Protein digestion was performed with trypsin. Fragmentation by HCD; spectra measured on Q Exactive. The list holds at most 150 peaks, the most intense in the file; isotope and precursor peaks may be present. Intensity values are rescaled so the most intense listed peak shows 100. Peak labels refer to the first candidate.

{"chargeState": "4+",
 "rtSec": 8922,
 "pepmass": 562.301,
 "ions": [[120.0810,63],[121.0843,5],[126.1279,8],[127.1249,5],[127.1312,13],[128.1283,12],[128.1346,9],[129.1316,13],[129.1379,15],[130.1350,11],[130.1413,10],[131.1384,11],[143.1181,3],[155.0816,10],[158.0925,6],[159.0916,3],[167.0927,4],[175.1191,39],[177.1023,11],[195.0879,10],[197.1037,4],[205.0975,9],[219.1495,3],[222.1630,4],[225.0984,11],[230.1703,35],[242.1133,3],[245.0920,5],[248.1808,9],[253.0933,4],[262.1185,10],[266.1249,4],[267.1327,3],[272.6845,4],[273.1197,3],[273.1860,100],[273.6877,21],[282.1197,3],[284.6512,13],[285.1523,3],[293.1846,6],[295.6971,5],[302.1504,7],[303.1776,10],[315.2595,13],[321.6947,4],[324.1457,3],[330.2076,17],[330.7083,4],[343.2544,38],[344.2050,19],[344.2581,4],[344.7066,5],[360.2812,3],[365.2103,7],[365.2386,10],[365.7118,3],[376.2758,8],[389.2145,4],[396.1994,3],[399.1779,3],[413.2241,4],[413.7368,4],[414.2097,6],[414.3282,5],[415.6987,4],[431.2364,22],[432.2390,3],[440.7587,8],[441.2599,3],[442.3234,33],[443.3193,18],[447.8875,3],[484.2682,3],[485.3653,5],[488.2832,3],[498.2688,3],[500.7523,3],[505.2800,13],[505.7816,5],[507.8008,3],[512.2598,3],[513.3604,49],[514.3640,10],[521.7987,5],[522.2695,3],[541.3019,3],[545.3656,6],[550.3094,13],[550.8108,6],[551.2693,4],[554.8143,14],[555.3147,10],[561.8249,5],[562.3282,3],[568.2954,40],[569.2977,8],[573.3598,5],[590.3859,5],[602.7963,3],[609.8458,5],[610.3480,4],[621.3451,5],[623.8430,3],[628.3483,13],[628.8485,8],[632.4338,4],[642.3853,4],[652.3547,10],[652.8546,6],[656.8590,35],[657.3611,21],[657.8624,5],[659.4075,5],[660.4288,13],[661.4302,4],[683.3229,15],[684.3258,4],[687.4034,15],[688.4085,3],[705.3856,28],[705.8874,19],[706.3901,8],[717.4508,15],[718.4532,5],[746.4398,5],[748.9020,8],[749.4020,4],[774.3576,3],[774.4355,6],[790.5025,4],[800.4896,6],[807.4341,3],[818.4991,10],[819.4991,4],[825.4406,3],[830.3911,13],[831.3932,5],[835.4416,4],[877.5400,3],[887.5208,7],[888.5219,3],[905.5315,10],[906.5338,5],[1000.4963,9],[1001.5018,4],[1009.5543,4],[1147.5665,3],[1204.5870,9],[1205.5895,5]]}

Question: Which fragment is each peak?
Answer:
* 175.1191 = y1
* 303.1776 = y2
* 431.2364 = y3
* 568.2954 = y4
* 284.6512 = y4++
* 683.3229 = y5
* 830.3911 = y6
* 415.6987 = y6++
* 1000.4963 = y8
* 500.7523 = y8++
* 1147.5665 = y9
* 1204.5870 = y10
* 602.7963 = y10++
* 447.8875 = y11+++
* 343.2544 = b1
* 442.3234 = b2
* 513.3604 = b3
* 660.4288 = b4
* 717.4508 = b5
* 818.4991 = b6
* 905.5315 = b7
* 521.7987 = b8++
* 550.3094 = b9++
* 623.8430 = b10++
* 652.3547 = b11++
* 158.0925 = y1-NH3
* 413.2241 = y3-H2O
* 414.2097 = y3-NH3
* 551.2693 = y4-NH3
* 800.4896 = b6-H2O
* 887.5208 = b7-H2O
* 541.3019 = b9-H2O++
* 315.2595 = a1
* 414.3282 = a2
* 485.3653 = a3
* 632.4338 = a4
* 790.5025 = a6
* 877.5400 = a7
* 167.0927 = internal HG-CO
* 177.1023 = internal FG-CO
* 195.0879 = internal HG
* 197.1037 = internal SH-CO
* 205.0975 = internal FG
* 225.0984 = internal SH
* 253.0933 = internal DH
* 262.1185 = internal GFG
* 266.1249 = internal HQ
* 282.1197 = internal SHG
* 399.1779 = internal HGFG
* 120.0810 = Imm-F
* 230.1703 = whole tag
* 126.1279 = reporter
* 127.1249 = reporter
* 127.1312 = reporter
* 128.1283 = reporter
* 128.1346 = reporter
* 129.1316 = reporter
* 129.1379 = reporter
* 130.1350 = reporter
* 130.1413 = reporter
* 131.1384 = reporter
* 121.0843 = Imm-F isotope
* 285.1523 = y4++ isotope
* 344.2581 = b1 isotope
* 432.2390 = y3 isotope
* 514.3640 = b3 isotope
* 550.8108 = b9++ isotope
* 569.2977 = y4 isotope
* 652.8546 = b11++ isotope
* 661.4302 = b4 isotope
* 684.3258 = y5 isotope
* 718.4532 = b5 isotope
* 819.4991 = b6 isotope
* 831.3932 = y6 isotope
* 888.5219 = b7-H2O isotope
* 906.5338 = b7 isotope
* 1001.5018 = y8 isotope
* 1205.5895 = y10 isotope

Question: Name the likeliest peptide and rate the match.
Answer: (+229.16)-LVAFGTSHGFGLFDHQQR 0.90